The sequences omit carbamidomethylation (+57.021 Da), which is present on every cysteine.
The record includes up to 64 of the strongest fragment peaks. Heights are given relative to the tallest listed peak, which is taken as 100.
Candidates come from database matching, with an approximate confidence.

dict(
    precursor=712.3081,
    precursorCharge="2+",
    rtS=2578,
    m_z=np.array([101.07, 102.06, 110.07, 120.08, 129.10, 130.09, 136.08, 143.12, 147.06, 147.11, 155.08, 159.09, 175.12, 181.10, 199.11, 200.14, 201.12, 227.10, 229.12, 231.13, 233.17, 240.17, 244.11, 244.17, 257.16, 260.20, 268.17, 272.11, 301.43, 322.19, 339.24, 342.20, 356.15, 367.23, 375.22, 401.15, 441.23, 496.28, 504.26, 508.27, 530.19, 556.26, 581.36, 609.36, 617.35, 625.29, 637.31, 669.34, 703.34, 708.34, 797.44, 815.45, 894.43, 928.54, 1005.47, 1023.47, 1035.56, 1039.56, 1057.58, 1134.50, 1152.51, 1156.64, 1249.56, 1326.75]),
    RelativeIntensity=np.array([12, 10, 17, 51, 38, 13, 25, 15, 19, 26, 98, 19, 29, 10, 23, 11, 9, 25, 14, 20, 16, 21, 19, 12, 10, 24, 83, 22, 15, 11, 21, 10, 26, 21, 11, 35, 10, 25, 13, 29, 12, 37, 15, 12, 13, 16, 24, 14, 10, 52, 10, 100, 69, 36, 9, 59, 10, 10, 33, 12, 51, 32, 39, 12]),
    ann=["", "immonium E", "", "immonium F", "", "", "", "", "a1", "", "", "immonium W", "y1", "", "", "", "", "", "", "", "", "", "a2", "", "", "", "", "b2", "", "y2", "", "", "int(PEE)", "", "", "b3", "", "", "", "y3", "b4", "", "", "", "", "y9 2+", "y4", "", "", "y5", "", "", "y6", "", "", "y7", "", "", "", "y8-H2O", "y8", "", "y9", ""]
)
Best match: [Carbamyl]-MPEEWAEWFR
Confidence: 0.85
Competing matches: none found
Formula: C66H86N16O18S | Monoisotopic mass: 1422.6027 Da | Precursor mass error: -0.7 ppm | Share of listed intensity explained: 38% | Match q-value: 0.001 | Protein's organism: Equus caballus | Order taken from the database: none

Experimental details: The sample originates from Equus caballus. Embryo samples concentrated on 10K Amicon filters, short SDS-PAGE, in-gel reduction, alkylation, LysC and trypsin digestion; nano-LC on a 50 cm C18 EasySpray column coupled to a Q Exactive HF-X, data-dependent acquisition, MaxQuant analysis. Conditions of this sample: material: embryo (conceptus). Proteins were proteolysed with trypsin. Method used for fragmentation: HCD.